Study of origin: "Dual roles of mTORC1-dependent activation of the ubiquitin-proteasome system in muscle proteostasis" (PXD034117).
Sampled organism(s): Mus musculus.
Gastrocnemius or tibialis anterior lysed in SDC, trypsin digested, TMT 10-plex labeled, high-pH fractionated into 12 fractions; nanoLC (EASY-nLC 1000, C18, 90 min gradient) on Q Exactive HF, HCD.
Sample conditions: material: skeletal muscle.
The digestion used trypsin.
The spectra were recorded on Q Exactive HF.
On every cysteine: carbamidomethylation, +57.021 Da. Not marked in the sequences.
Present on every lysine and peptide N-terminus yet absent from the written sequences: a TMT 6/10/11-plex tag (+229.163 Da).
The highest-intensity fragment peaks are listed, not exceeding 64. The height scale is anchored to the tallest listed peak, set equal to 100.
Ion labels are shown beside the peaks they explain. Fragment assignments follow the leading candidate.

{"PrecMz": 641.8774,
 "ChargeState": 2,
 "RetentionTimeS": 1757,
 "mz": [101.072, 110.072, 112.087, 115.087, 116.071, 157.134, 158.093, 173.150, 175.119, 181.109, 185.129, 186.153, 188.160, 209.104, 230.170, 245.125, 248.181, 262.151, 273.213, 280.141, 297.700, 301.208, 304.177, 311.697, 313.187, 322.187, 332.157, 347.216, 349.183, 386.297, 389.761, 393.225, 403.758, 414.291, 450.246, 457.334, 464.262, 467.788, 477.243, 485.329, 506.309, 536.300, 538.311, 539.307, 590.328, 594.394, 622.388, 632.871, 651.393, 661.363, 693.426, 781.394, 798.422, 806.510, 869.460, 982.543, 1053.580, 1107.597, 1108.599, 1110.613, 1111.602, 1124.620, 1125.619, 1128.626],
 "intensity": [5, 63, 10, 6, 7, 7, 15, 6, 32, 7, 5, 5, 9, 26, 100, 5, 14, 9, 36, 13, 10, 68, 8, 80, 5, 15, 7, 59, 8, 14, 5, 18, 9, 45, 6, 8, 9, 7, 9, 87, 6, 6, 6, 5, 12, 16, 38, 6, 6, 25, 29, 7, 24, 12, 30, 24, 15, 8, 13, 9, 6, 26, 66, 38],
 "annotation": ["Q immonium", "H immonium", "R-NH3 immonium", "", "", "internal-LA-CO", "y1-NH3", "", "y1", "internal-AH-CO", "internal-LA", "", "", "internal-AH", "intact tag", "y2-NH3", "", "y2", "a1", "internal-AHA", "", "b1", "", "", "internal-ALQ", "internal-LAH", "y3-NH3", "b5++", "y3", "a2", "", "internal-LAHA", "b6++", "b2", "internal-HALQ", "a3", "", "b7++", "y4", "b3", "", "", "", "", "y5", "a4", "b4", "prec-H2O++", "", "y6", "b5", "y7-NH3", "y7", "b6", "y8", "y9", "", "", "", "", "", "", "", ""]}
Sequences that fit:
1) ALAHALQSSR	high
Calculated monoisotopic mass: 1281.7356 Da; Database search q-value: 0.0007; Precursor neutral mass: 1281.740 Da; Specificity: one end was not made by the enzyme